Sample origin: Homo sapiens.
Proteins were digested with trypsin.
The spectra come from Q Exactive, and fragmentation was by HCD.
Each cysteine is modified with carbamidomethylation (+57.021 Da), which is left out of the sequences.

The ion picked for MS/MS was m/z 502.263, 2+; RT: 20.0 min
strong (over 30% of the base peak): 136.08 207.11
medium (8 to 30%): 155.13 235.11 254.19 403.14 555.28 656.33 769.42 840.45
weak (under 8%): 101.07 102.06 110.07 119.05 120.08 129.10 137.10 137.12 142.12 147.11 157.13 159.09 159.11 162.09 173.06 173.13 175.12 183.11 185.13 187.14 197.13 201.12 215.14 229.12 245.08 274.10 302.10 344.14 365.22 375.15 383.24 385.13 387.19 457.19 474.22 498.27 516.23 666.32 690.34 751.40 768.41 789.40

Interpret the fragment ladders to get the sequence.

Given a precursor m/z of 502.263 and a charge of 2+, the neutral mass equals 1002.511 Da.

From the C-terminus, the y series, with water plus one proton (19.018) as its origin:
y1 155.13: +136.11 = K(+8.01)
y2 254.19: +99.06 = V
y3 383.24: +129.05 = E
y4 498.27: +115.03 = D
y5 555.28: +57.01 = G
y6 656.33: +101.05 = T
y7 769.42: +113.09 = L/I
y8 840.45: +71.03 = A
Gap between the last y ion and the whole peptide (MH+): 163.07 = Y

The assignment is YALTGDEVK[Label:13C(6)15N(2)], and calculation gives its mass as 1002.511 Da. The mass differences alone cannot distinguish L from I.

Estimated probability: 99%
Peaks accounted for: y1 at 155.13, y2 at 254.19, y3 at 383.24, y4 at 498.27, y5 at 555.28, y6 at 656.33, y7 at 769.42, y8 at 840.45, b2 at 235.11, y1-18 at 137.12, y3-18 at 365.22, y7-18 at 751.40, a2 at 207.11, int AL-28 at 157.13, int GD at 173.06, int AL at 185.13, int LT-28 at 187.14, int LT-18 at 197.13, int EV-28 at 201.12, int LT at 215.14, int EV at 229.12, int DE at 245.08, int TGD at 274.10, int GDE at 302.10, int DEV at 344.14, int LTGD at 387.19, int TGDE at 403.14, imm(E) at 102.06, imm(Y) at 136.08